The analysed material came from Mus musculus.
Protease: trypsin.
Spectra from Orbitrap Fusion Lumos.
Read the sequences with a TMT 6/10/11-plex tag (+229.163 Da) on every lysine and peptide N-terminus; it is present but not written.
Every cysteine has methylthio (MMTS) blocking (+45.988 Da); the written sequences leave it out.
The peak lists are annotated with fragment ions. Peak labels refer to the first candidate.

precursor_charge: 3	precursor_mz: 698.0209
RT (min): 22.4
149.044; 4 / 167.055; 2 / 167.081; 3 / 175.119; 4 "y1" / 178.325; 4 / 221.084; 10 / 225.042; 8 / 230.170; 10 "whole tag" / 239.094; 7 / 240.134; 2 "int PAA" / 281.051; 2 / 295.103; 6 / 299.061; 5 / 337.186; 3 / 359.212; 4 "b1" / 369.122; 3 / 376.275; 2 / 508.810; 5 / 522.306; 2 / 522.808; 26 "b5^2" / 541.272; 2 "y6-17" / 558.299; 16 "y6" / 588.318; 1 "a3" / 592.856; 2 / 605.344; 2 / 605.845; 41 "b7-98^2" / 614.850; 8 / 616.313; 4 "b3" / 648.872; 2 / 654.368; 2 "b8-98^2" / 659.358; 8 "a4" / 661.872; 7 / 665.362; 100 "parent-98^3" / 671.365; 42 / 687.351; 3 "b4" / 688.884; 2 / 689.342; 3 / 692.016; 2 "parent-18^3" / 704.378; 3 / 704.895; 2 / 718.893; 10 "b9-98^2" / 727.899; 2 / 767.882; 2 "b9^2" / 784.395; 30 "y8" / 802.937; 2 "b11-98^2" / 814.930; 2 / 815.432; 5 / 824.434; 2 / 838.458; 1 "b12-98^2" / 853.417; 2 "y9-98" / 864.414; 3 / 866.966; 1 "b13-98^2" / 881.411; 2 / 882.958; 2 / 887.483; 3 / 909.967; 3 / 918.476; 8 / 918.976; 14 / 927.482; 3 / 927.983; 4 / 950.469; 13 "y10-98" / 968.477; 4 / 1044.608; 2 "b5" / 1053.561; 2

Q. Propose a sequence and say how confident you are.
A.
  EQEAKPS[Phospho]PEPAAGSR, high

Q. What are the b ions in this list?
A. b1, b3, b4, b5 and b9.